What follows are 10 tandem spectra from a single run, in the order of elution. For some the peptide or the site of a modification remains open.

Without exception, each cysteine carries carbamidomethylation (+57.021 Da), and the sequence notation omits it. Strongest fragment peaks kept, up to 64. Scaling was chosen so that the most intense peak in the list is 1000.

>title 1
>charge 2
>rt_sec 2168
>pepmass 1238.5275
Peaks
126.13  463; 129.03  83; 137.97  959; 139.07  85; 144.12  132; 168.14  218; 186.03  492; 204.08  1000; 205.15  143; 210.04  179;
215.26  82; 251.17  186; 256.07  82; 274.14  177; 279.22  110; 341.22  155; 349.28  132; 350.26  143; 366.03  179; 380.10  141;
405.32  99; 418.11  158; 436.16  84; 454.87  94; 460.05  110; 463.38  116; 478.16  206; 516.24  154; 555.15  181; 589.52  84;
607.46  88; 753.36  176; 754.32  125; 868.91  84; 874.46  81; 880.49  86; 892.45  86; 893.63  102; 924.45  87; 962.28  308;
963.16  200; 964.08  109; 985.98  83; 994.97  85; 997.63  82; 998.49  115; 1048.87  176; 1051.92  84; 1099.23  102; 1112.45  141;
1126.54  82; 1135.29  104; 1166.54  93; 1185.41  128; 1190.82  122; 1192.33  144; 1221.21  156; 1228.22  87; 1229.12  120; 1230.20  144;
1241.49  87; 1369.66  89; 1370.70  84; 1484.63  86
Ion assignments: y3 +SN(+0.98)K = 349.28, y4 +E = 478.16, y6 +FQ = 753.36, y9 +DED = 1112.45, y10 +E = 1241.49, y11 +K = 1369.66, y12 +D = 1484.63, y16(2+) = 962.28, b2 +MF = 279.22, b3 +T = 380.10, b8 = 892.45, y1-18 = 129.03, b4-18 = 463.38, b8-18 = 874.46, a2 = 251.17, precursor-18(2+) = 1229.12, y11 isotope = 1370.70
Top hit: MFTTAPDQVDKEDEDFQESN(+0.98)K at M+1 (0.85)
Elemental formula: C104H155N25O43S
Protein match: Ceruloplasmin (CP, P00450)
Measured neutral mass: 2475.040 Da (M+1 peak)
Residues whose order the peaks leave open: M1-F2, T4-A5, P6-Q8, D13-D15, F16-Q17, S19-K21

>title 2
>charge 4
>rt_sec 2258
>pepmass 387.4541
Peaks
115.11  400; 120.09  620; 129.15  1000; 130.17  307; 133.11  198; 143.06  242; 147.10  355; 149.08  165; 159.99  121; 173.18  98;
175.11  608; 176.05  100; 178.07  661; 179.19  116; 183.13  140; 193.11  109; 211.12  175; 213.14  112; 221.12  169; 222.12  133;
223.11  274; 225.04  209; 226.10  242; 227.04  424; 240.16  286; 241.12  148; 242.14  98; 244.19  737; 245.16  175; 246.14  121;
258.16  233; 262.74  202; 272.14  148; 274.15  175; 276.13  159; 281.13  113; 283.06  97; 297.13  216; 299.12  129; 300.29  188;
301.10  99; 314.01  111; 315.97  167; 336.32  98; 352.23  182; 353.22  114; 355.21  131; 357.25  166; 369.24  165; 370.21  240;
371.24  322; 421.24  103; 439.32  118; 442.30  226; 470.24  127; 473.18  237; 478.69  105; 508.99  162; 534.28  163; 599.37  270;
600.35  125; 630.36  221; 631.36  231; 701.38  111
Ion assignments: y1 +K = 147.10, y2 +E = 276.13, b2 +AA = 143.06, b3 +P = 240.16, b7(2+) = 369.24, y1-18 = 129.15, a2 = 115.11
Top hit: AAPISCHVQVAHEK (0.15); else ERIEAQN(+0.98)KPFDAK (0.15); else ERIEAQ(+0.98)NKPFDAK (0.10); else ERIEAQNKPFDAK at M+1 (0.05)
Measured neutral mass: 1545.787 Da

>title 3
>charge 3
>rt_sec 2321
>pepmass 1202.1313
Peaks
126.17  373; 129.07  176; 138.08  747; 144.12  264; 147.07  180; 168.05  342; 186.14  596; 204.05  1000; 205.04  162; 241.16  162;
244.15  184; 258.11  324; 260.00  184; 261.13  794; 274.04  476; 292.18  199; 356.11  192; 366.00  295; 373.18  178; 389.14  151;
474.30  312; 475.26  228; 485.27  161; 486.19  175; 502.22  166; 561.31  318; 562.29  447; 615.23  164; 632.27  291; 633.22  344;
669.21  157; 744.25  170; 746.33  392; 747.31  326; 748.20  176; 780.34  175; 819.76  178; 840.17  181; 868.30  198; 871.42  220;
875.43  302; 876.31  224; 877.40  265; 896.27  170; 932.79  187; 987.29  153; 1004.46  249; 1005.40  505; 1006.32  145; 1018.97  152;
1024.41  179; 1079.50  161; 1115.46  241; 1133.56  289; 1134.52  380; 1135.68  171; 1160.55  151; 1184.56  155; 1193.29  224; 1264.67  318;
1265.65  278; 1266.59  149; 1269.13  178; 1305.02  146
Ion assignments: y1 +K = 147.07, y2 +N = 261.13, y4 +NV = 474.30, y5 +S = 561.31, y6 +A = 632.27, y7 +N = 746.33, y8 +E = 875.43, y9 +E = 1004.46, y10 +E = 1133.56, y11 +M = 1264.67, b2 +MQ = 260.00, b3 +E = 389.14, b5 +DE = 633.22, b6 +F = 780.34, b8 +DQ(+0.98) = 1024.41, y1-18 = 129.07, y2-17 = 244.15, y10-18 = 1115.46, b4-18 = 486.19, b5-18 = 615.23, b7-18 = 877.40, y11 isotope = 1265.65
Top hit: MQEDEFDQ(+0.98)GNQEQ(+0.98)EDNSNAEMEEENASNVNK (0.10); else MQEDEFDQ(+0.98)GNQEQEDNSN(+0.98)AEMEEENASNVNK (0.10); else MQEDEFDQ(+0.98)GNQEQEDN(+0.98)SNAEMEEENASNVNK (0.10); else MQEDEFDQ(+0.98)GNQ(+0.98)EQEDNSNAEMEEENASNVNK (0.10)
Same sequence; the site is what is uncertain.
Measured neutral mass: 3603.372 Da

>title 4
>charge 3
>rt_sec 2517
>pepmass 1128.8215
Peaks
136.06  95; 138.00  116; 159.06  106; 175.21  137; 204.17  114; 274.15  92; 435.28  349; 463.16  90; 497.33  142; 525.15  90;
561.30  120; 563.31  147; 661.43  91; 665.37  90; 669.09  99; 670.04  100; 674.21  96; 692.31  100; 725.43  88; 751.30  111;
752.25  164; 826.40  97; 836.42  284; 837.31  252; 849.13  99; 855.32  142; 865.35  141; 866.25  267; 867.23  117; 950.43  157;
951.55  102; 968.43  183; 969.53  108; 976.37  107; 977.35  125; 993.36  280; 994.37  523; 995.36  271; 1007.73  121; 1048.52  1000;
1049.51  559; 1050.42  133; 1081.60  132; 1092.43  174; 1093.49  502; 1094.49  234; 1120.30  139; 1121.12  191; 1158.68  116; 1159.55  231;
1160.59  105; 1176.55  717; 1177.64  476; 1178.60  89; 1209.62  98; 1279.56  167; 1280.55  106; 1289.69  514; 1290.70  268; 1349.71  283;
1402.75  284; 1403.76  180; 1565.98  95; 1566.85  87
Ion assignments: y1 +R = 175.21, y3 +QC = 463.16, y5 +CQ(+0.98) = 752.25, y6 +N = 866.25, y7 +Q = 994.37, y8 +V = 1093.49, y9 +W = 1279.56, b7 = 826.40, b10(2+) +QNG = 563.31, y7-18 = 976.37, y7-17 = 977.35, immonium Y = 136.06, immonium W = 159.06, y6 isotope = 867.23, y7 isotope = 995.36, y8 isotope = 1094.49, y9 isotope = 1280.55
Top hit: LSSQCLHQNGETLYNSGDTWVQNCQ(+0.98)QCR (0.60); else LSSQCLHQNGETLYNSGDTWVQN(+0.98)CQQCR (0.15); else LSSQCLHQNGETLYNSGDTWVQ(+0.98)NCQQCR (0.10); else LSSQCLHQNGETLYNSGDTWVQNCQQ(+0.98)CR (0.10)
Same sequence; the site is what is uncertain.
Protein match: Protein kinase C-binding protein NELL2 (NELL2, Q99435)
Measured neutral mass: 3383.443 Da

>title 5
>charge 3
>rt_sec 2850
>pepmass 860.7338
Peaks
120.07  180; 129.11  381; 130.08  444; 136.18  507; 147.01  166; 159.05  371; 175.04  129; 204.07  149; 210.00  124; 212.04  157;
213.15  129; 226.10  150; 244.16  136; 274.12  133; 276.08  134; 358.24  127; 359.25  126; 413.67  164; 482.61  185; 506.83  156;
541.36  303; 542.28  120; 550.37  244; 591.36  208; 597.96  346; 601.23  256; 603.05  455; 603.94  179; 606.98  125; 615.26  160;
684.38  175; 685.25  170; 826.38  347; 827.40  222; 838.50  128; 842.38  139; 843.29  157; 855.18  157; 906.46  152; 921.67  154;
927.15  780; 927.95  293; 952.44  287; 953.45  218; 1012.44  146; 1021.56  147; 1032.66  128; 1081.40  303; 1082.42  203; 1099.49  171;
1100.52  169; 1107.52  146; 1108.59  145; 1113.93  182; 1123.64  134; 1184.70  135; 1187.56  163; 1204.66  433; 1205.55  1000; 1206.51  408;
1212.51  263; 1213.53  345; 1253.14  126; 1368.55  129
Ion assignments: y1 +K = 147.01, y5 = 591.36, y8 +SQ(+0.98)V = 906.46, y9 +D = 1021.56, y11 +PS = 1205.55, y11(2+) = 603.05, y12 +Y = 1368.55, b5 = 601.23, b7 +PQ = 826.38, b7(2+) = 413.67, b8 +W = 1012.44, b8(2+) = 506.83, b9 +S = 1099.49, b9(2+) = 550.37, b10 +L = 1212.51, b10(2+) = 606.98, y1-18 = 129.11, y1-17 = 130.08, y3-17 = 358.24, y11-18 = 1187.56, b9-18 = 1081.40, immonium Y = 136.18, immonium W = 159.05, b7 isotope = 827.40, y11 isotope = 1206.51
Top hit: ERADEPQWSLYPSDSQ(+0.98)VSEEVK (0.65); else ERADEPQWSLYPSDSQVSEEVK at M+1 (0.30)
Either deamidation, or the instrument picked a heavier isotope.
Protein match: Secretogranin-1 (CHGB, P05060)
Measured neutral mass: 2579.180 Da

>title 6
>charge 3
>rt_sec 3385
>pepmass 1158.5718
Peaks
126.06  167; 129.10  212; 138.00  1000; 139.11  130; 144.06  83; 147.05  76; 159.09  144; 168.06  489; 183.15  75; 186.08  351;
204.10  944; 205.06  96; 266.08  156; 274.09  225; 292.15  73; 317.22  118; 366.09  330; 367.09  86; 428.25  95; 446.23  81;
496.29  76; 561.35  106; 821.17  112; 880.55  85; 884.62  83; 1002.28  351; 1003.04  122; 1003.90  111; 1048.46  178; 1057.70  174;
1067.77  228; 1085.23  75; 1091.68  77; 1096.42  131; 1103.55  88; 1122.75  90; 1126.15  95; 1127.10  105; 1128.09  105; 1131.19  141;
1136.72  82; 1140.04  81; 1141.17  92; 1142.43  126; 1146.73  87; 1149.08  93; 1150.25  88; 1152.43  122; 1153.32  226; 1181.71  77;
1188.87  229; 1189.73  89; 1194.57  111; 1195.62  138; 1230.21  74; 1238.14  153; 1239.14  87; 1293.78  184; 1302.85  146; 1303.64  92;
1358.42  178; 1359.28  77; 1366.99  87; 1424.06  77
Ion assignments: y1 +K = 147.05, y2 +G = 204.10, y3 +L = 317.22, y4 +E = 446.23, y5 +D = 561.35, y7(2+) +AV = 366.09, y12 = 1194.57, y16(2+) = 821.17, y19(2+) +PQH = 1002.28, y22(2+) +DEQ(+0.98) = 1188.87, y23(2+) +V = 1238.14, y24(2+) +E = 1302.85, y25(2+) +Q = 1366.99, y29(3+) = 1048.46, y31(3+) +SG = 1096.42, b2 +WS = 274.09, b2(2+) = 138.00, b20(2+) = 1140.04, y1-18 = 129.10, y2-18 = 186.08, y17-18(2+) = 880.55, y20-18(2+) = 1057.70, b11-17 = 1195.62, b21-18(2+) = 1181.71, b4 or y4-18 = 428.25, y21(2+) or b20-18(2+) = 1131.19, y13 or y24-18(2+) = 1293.78, precursor-18(3+) = 1152.43
Top hit: WSGPLSLQEVDEQ(+0.98)PQHPLHVTYAGAAVDELGK at M+1 (0.85)
Elemental formula: C155H234N40O51
Protein match: Phosphatidylethanolamine-binding protein 1 (PEBP1, P30086)
Measured neutral mass: 3472.694 Da (M+1 peak)
Residues whose order the peaks leave open: P4-L7, D11-Q13, P14-H16, P17-V20, T21-A25, A26-V27

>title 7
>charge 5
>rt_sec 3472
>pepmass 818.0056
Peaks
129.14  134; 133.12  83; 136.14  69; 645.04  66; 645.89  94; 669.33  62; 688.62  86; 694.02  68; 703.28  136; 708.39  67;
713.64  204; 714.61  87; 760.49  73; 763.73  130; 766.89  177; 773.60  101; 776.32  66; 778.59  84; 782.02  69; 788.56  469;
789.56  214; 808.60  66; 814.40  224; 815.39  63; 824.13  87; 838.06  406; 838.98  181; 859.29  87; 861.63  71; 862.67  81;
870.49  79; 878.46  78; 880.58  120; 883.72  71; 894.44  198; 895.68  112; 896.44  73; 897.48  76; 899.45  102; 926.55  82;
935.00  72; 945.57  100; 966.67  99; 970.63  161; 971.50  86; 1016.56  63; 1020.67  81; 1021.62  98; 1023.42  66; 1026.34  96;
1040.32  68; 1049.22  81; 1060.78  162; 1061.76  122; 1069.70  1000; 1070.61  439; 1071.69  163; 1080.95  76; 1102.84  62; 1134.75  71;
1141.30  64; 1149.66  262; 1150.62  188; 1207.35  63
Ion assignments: y7 = 926.55, y16(2+) = 970.63, y18(2+) +PT = 1069.70, y18(3+) = 713.64, y19(2+) +C = 1149.66, y19(3+) = 766.89, b9 = 870.49, b13(2+) = 645.89, b14(2+) +D = 703.28, b17(2+) +LGV = 838.06, y9-18 = 1134.75, b16(2+) or b23(3+) = 788.56, b18(2+) or y23(3+) = 894.44, precursor-18(5+) = 814.40
Top hit: KAPDAGGCLHADPDLGVLCPTGCQLQ(+0.98)EALLQQERPIR at M+1 (0.45); else KAPDAGGCLHADPDLGVLCPTGCQ(+0.98)LQEALLQQERPIR at M+1 (0.45)
Protein match: Fibrinogen beta chain (FGB, P02675)
Measured neutral mass: 4084.992 Da (M+1 peak)

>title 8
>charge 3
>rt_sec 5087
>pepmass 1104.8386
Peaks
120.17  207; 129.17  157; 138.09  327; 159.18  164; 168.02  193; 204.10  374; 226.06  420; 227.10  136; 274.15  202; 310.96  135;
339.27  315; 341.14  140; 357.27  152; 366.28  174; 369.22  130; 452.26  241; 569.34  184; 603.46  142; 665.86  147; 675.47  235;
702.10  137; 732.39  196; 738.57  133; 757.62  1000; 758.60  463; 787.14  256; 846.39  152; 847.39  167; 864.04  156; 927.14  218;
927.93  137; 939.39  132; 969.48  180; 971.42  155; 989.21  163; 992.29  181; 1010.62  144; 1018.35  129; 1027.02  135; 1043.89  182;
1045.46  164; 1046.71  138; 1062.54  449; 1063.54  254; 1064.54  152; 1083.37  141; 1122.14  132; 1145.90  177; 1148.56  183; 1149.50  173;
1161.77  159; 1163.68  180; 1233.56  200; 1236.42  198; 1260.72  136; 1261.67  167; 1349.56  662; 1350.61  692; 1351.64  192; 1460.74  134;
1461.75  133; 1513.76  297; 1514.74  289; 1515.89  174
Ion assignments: y5 = 569.34, y6 +Y = 732.39, y7 +N = 846.39, y11 = 1349.56, y11(2+) = 675.47, b5 = 603.46, b10 = 1148.56, b11 +L = 1261.67, y1-18 = 129.17, b2-18 = 226.06, b3-18 = 341.14, b21(2+) or a11 = 1233.56, y11 isotope = 1350.61
Top hit: KDDIMLDEGMLQSLMELPDQYNYGMYAK at M+1 (0.85)
Elemental formula: C144H223N33O48S4
Protein match: Complement component C8 alpha chain (C8A, P07357)
Measured neutral mass: 3311.494 Da (M+1 peak)
Residues whose order the peaks leave open: K1-M5, L6-M10, Q12-L17, P18-Y21, G24-K28

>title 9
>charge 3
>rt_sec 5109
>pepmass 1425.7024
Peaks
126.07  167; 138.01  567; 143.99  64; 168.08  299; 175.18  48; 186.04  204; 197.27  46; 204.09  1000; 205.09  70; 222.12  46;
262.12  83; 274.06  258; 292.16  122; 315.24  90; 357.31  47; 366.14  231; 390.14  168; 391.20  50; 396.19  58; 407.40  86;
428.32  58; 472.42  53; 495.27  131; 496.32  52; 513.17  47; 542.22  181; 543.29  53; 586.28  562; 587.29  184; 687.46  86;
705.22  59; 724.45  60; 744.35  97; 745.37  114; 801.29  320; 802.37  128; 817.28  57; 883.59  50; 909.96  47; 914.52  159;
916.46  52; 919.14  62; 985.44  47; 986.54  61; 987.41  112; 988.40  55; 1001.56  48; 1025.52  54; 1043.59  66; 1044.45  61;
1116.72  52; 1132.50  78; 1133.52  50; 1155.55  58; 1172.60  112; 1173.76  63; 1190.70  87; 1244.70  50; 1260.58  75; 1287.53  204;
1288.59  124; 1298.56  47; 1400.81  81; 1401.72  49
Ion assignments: y1 +R = 175.18, y2 +S = 262.12, y3 +Q = 390.14, y5 +PV = 586.28, y6 +T = 687.46, y7 +G = 744.35, y8 +G = 801.29, y9 +L = 914.52, y10 +E = 1043.59, y11 +E = 1172.60, y12 +D = 1287.53, b2 +QG = 186.04, b9 = 1132.50, b11 +GA = 1260.58, y10-18 = 1025.52, y11-17 = 1155.55, b2-18 = 168.08, b8-17 = 987.41, y3 isotope = 391.20, y5 isotope = 587.29, y8 isotope = 802.37, b8-17 isotope = 988.40, b9 isotope = 1133.52, y11 isotope = 1173.76, y12 isotope = 1288.59
Top hit: QGQ(+0.98)IIYNWQGAQSTQDEVAASAILTAQLDEELGGTPVQSR at M+1 (0.70); else QGQ(+0.98)IIYN(+0.98)WQGAQSTQDEVAASAILTAQLDEELGGTPVQSR (0.15)
Protein match: Gelsolin (GSN, P06396)
Measured neutral mass: 4274.085 Da (M+1 peak)

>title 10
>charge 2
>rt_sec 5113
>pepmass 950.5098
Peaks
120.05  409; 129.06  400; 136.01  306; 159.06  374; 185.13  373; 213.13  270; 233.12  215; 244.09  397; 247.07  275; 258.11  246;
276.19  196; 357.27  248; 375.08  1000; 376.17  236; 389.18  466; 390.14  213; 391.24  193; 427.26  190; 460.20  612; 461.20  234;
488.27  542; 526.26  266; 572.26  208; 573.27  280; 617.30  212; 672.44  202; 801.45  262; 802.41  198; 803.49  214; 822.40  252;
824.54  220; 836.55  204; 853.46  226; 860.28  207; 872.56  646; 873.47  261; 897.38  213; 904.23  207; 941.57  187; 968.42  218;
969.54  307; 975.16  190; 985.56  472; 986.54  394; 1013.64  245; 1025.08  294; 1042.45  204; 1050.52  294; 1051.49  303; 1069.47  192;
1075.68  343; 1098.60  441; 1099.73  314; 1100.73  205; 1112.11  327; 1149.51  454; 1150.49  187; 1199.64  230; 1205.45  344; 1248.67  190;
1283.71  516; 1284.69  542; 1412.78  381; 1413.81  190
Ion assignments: y2 +EK = 276.19, y3 +L = 389.18, y4 +A = 460.20, y5 +L = 573.27, y6 +V = 672.44, y7 +Q(+0.98) = 801.45, y8 +A = 872.56, y9 +L = 985.56, y10 +L = 1098.60, y12 +GQ = 1283.71, y13 +E = 1412.78, b2 +MD = 247.07, b3 +Q = 375.08, b4 +L = 488.27, b5 +E = 617.30, y1-18 = 129.06, y2-18 = 258.11, b8-18 = 897.38, precursor-18(2+) = 941.57, b3 isotope = 376.17, y4 isotope = 461.20, y8 isotope = 873.47, y10 isotope = 1099.73, y13 isotope = 1413.81
Top hit: MDQLEGQLLAQ(+0.98)VLALEK (0.99)
Elemental formula: C83H142N20O28S
Protein match: Neuronal pentraxin receptor (NPTXR, O95502)
Measured neutral mass: 1899.005 Da
Residues whose order the peaks leave open: M1-D2, G6-Q7, E16-K17

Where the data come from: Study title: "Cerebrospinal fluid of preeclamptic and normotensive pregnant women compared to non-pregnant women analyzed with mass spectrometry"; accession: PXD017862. The sample under study is from Homo sapiens. Sample details: material: cerebrospinal fluid; clinical group: non-pregnant. Protein cleavage by trypsin. The fragmentation method was HCD, and the measurements were made on Orbitrap Fusion Lumos. Low-resolution MS/MS; allow 0.5 m/z on fragment masses.